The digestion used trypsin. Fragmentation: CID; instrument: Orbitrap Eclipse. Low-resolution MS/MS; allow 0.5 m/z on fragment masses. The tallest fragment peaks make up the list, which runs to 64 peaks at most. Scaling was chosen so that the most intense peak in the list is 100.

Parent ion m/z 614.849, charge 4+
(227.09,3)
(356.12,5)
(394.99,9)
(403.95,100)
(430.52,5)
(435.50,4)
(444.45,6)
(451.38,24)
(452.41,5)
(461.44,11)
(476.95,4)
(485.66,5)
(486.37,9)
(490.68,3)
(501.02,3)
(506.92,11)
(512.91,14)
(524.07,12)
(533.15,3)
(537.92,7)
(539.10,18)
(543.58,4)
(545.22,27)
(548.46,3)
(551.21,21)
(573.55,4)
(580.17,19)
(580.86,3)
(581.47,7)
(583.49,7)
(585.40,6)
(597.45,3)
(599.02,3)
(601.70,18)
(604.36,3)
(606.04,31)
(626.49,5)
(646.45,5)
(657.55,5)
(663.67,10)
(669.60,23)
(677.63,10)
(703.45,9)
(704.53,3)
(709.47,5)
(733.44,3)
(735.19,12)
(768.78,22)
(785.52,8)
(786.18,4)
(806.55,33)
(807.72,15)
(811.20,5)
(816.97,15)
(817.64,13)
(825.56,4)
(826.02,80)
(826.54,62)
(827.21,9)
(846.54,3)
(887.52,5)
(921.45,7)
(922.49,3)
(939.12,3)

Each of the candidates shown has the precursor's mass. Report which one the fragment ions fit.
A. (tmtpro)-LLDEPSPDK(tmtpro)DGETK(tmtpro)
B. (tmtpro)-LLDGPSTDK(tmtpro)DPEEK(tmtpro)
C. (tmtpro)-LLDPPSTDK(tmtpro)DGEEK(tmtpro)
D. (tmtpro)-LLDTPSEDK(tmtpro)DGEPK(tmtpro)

(tmtpro)-LLDGPSTDK(tmtpro)DPEEK(tmtpro), listed as B. Matched b and y ions by option: 3 for A, 20 for B, 8 for C and 7 for D.

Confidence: high, 99%
Peak assignments: y4++ (403.95), y1 (451.38), y1 iso1 (452.41), y5++ (461.44), y8+++ (524.07), y2 (580.17), b3 (646.45), y6++ (677.63), b4 (703.45), b4 iso1 (704.53), y3 (709.47), y7++ (735.19), b9++ (768.78), y8++ (785.52), y4 (806.55), y4 iso1 (807.72), b10-H2O++ (816.97), b10++ (826.02), b6 (887.52), y5 (921.45), y5 iso1 (922.49), b12++ (939.12)